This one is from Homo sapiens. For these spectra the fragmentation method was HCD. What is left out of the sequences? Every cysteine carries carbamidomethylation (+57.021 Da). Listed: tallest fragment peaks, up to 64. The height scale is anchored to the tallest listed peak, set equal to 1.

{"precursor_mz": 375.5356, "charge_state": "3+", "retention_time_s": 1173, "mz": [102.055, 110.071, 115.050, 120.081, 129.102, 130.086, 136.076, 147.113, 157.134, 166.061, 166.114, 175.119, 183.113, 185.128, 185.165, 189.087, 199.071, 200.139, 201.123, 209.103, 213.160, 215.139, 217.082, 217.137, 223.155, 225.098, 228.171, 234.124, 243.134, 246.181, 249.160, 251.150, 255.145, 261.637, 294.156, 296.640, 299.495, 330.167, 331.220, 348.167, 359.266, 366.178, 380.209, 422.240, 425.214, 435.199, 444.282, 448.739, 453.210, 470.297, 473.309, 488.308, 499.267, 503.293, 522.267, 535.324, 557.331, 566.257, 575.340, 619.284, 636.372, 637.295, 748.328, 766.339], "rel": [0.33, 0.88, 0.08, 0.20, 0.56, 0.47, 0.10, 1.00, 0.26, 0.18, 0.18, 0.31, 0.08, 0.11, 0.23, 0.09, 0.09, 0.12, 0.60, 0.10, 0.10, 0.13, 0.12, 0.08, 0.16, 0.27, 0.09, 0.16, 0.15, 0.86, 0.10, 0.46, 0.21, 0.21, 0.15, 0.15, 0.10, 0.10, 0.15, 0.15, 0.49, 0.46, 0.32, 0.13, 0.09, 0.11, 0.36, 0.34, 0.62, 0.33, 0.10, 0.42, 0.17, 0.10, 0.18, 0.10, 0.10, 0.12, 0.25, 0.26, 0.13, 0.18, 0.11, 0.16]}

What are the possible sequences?
* DLHSPSEIVK (99%)

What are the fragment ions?
147.113: y1; 110.071: immonium H; 246.181: y2; 453.210: b4; 201.123: a2; 129.102: y1-H2O; 359.266: y3; 130.086: y1-NH3; 366.178: b3; 251.150: LH internal; 488.308: y4; 470.297: y4-H2O; 102.055: immonium E; 225.098: HS internal; 619.284: b6-H2O; 575.340: y5; 185.165: IV-CO internal; 637.295: b6; 766.339: b7; 223.155: LH-CO internal; 348.167: b3-H2O; 243.134: EI internal; 215.139: EI-CO internal; 217.082: SE internal; 435.199: b4-H2O; 748.328: b7-H2O; 213.160: IV internal; 330.167: SEI internal; 557.331: y5-H2O; 199.071: SE-H2O internal; 189.087: SE-CO internal; 228.171: y2-H2O; 425.214: a4